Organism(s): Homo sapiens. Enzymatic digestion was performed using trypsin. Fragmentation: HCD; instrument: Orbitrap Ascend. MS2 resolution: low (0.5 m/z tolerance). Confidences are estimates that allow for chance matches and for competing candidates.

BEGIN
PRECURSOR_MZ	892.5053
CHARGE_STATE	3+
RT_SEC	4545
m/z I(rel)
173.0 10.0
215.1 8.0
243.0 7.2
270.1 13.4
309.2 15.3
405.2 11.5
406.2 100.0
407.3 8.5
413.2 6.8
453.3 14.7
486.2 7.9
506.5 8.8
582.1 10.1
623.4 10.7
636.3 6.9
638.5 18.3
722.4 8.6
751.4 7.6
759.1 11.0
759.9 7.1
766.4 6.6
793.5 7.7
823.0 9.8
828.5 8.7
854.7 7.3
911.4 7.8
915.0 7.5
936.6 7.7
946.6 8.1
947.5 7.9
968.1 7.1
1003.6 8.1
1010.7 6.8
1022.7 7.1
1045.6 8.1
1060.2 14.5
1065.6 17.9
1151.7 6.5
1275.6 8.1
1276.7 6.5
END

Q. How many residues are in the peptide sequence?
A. Peptide length = 24 residues.

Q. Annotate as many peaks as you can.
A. 309.2 -> y(3) +PGK[Label:13C(6)15N(2)] | 406.2 -> y(4) +P | 946.6 -> y(9) | 1045.6 -> y(10) +V | 215.1 -> b(2) +LT | 936.6 -> b(8) | 1065.6 -> b(9) +E | 582.1 -> b(10)^2+ +P | 1275.6 -> b(11) +L | 638.5 -> b(11)^2+ | 1022.7 -> b(18)^2+ | 407.3 -> y(4) isotope | 1276.7 -> b(11) isotope

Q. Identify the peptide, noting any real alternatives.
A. LTEVK[Label:13C(6)15N(2)]DELEPLLELVEQGIIPPGK[Label:13C(6)15N(2)]
Certainty: 99%

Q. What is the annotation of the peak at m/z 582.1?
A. The ion b(10)^2+ gives the peak at m/z 582.1; it corresponds to the first 10 residues (LTEVKDELEP), charge 2+.